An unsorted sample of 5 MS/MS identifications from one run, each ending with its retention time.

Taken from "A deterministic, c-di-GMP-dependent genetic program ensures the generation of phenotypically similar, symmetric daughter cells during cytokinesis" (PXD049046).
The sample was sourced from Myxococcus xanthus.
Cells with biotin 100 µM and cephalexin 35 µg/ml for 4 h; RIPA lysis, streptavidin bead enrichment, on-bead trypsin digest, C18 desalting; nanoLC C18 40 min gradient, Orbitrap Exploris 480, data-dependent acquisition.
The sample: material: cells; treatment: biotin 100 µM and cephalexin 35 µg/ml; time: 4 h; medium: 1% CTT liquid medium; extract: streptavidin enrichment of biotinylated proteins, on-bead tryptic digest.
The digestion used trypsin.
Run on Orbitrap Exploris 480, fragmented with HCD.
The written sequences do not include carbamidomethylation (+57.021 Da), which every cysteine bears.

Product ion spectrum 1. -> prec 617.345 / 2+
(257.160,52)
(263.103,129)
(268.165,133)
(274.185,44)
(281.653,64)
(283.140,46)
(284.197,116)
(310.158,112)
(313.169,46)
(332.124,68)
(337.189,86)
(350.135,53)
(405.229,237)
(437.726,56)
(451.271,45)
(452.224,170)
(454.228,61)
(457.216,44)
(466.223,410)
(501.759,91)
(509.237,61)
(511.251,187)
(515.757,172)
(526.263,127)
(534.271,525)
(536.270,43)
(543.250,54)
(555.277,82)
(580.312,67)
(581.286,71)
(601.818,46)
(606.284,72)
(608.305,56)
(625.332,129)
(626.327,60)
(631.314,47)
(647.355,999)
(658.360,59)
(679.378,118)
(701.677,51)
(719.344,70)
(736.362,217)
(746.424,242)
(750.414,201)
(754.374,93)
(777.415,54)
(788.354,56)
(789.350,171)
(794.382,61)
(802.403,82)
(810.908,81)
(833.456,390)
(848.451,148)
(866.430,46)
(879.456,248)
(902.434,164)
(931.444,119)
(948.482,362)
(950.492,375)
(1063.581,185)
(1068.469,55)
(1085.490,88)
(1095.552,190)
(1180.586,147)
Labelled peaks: 451.271 = y3 | 580.312 = y4 | 679.378 = y5 | 750.414 = y6 | 879.456 = y7 | 950.492 = y8 | 1063.581 = y9 | 284.197 = b3
Possible identities:
  AVLAEAVEYLR - secure, 99%
Recorded at 29.3 min

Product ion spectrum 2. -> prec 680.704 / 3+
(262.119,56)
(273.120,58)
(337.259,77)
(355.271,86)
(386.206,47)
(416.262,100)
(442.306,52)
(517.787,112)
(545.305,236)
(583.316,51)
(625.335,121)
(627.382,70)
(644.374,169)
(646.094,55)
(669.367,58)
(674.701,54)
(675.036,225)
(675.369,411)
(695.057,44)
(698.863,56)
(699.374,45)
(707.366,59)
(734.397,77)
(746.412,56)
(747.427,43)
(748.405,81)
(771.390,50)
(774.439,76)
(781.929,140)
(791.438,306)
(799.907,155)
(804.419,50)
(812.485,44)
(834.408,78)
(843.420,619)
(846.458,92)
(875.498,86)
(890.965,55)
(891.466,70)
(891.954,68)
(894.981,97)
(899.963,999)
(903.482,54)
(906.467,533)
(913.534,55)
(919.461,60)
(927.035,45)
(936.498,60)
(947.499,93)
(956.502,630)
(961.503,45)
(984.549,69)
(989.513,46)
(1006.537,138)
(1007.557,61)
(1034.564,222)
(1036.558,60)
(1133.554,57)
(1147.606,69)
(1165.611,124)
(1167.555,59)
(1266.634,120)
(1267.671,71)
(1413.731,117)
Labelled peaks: 416.262 = y3 | 545.305 = y4 | 644.374 = y5 | 791.438 = y6 | 906.467 = y7 | 1034.564 = y8 | 517.787 = y8++ | 1165.611 = y9 | 583.316 = y9++ | 1266.634 = y10 | 1413.731 = y11 | 707.366 = y11++ | 771.390 = y12++ | 799.907 = y13++ | 843.420 = y14++ | 899.963 = y15++ | 956.502 = y16++ | 355.271 = b3 | 442.306 = b4 | 627.382 = b6 | 774.439 = b7 | 875.498 = b8 | 1006.537 = b9 | 625.335 = b11++ | 698.863 = b12++ | 748.405 = b13++ | 1147.606 = y9-H2O | 834.408 = y14-H2O++ | 890.965 = y15-H2O++ | 947.499 = y16-H2O++ | 337.259 = b3-H2O | 989.513 = b9-NH3 | 804.419 = b14-NH3++ | 674.701 = p-H2O+++ | 675.036 = p-NH3+++ | 273.120 = int SGQ | 386.206 = int LSGQ | 675.369 = p-NH3+++ 13C | 891.466 = y15-H2O++ 13C
Possible identities:
  KLLSGQFTMKDFVEQIR - secure, 99%
Recorded at 34.1 min

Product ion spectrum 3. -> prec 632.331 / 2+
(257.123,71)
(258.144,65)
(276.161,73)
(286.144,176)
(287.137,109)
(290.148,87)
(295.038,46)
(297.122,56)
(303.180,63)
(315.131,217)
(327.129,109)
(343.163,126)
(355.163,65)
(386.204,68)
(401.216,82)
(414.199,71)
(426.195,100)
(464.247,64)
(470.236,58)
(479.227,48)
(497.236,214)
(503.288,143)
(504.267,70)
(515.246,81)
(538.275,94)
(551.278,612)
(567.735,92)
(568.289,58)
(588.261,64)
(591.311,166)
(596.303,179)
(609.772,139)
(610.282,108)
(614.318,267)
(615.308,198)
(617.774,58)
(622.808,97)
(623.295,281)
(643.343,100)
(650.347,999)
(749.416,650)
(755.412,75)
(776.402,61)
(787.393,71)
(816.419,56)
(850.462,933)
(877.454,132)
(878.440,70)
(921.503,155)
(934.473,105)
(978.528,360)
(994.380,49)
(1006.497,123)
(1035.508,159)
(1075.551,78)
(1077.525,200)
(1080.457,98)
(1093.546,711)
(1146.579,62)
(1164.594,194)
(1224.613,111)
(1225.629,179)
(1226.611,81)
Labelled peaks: 850.462 = y6 | 921.503 = y7 | 978.528 = y8 | 1093.546 = y9 | 1164.594 = y10 | 286.144 = b3 | 343.163 = b4 | 414.199 = b5 | 1075.551 = y9-H2O | 538.275 = y9-H2O++ | 1146.579 = y10-H2O | 258.144 = a3 | 386.204 = a5 | 315.131 = int ADGA
Possible identities:
  VADGARRYEAR - secure, 99%
Recorded at 11.6 min

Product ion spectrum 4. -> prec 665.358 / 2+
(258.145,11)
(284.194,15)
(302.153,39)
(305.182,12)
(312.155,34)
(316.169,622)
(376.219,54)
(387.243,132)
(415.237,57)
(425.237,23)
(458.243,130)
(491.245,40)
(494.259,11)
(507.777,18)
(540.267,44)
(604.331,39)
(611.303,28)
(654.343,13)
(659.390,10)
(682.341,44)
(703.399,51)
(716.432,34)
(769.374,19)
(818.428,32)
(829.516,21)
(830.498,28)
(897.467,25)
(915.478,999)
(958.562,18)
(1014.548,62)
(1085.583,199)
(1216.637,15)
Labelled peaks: 305.182 = y3 | 376.219 = y4 | 491.245 = y5 | 604.331 = y6 | 703.399 = y7 | 818.428 = y8 | 915.478 = y9 | 458.243 = y9++ | 1014.548 = y10 | 507.777 = y10++ | 1085.583 = y11 | 316.169 = b3 | 415.237 = b4 | 897.467 = y9-H2O | 387.243 = a4 | 302.153 = int MAV | 312.155 = int VPD | 425.237 = int PDVL | 540.267 = int PDVLD | 611.303 = int PDVLDA
Possible identities:
  LMAVPDVLDAASK - secure, 99%
Apparently also in the isolation window: LGSLELGSVVGAVK, 2+, precursor 664.89. Ions: 258.145 = b3 | 716.432 = y8 | 829.516 = y9 | 958.562 = y10
Recorded at 28.0 min

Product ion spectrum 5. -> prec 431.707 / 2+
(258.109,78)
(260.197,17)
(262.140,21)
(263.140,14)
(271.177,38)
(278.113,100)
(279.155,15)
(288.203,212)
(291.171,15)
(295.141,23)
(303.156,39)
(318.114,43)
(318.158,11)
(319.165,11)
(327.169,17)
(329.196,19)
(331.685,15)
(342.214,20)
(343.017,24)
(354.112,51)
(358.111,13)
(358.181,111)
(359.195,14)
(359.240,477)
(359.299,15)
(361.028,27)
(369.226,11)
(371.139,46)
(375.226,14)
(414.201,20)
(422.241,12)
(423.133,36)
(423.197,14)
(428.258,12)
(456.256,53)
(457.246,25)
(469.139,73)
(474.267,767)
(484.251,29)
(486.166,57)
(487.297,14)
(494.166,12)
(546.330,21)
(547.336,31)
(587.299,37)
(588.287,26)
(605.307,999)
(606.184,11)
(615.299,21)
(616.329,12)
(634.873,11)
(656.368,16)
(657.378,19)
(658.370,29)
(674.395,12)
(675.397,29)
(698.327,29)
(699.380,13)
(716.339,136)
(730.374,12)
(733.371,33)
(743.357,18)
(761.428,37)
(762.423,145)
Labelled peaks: 288.203 = y2 | 359.240 = y3 | 474.267 = y4 | 605.307 = y5 | 303.156 = y5++ | 733.371 = y6 | 258.109 = b2 | 271.177 = y2-NH3 | 342.214 = y3-NH3 | 456.256 = y4-H2O | 457.246 = y4-NH3 | 587.299 = y5-H2O | 588.287 = y5-NH3 | 716.339 = y6-NH3 | 358.181 = y6-H2O++ | 371.139 = b3-H2O | 486.166 = b4-H2O | 423.197 = p-NH3++ | 318.114 = int MDA
Possible identities:
  EQMDALR - secure, 99%
Recorded at 12.7 min